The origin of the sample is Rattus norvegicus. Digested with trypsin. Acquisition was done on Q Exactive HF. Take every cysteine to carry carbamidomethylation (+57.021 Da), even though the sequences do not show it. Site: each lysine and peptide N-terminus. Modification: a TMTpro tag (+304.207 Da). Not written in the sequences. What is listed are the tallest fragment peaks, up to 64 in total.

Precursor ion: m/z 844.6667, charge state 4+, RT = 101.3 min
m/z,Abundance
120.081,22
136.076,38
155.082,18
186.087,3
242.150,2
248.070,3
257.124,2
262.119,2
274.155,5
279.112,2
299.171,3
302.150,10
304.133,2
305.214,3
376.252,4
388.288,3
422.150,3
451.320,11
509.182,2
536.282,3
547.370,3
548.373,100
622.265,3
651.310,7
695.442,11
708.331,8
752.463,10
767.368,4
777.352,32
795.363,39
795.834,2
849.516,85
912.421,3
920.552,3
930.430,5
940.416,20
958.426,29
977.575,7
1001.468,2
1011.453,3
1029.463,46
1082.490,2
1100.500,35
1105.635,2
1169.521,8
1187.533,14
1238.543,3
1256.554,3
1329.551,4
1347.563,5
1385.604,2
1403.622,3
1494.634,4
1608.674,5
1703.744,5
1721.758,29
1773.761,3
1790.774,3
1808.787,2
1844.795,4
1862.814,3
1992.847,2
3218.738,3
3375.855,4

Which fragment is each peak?
451.320 y1; 548.373 y2; 695.442 y3; 752.463 y4; 849.516 y5; 920.552 y6; 977.575 y7; 1105.635 y8; 376.252 b1; 536.282 b2; 651.310 b3; 708.331 b4; 795.363 b5; 958.426 b6; 1029.463 b7; 1100.500 b8; 1187.533 b9; 1347.563 b10; 1494.634 b11; 1608.674 b12; 1721.758 b13; 1808.787 b14; 777.352 b5-H2O; 940.416 b6-H2O; 1011.453 b7-H2O; 1082.490 b8-H2O; 1169.521 b9-H2O; 1329.551 b10-H2O; 1703.744 b13-H2O; 1790.774 b14-H2O; 1862.814 b15-NH3; 1992.847 b16-H2O; 767.368 a5; 930.430 a6; 1001.468 a7; 155.082 internal-PG; 186.087 internal-QG; 242.150 internal-LQ; 248.070 internal-SC; 257.124 internal-QGA; 262.119 internal-FN; 299.171 internal-LQG; 302.150 internal-PGF; 422.150 internal-CFN; 509.182 internal-SCFN; 120.081 immonium F; 136.076 immonium Y; 305.214 whole tag

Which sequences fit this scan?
{"ACDGSYAASCFNLSAMFLQGAPGFPK": "99%"}

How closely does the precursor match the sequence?
Taking 844.6669 as the calculated m/z, the error equals -0.2 ppm.

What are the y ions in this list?
y1, y2, y3, y4, y5, y6, y7 and y8.

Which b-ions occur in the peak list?
b1, b2, b3, b4, b5, b6, b7, b8, b9, b10, b11, b12, b13 and b14.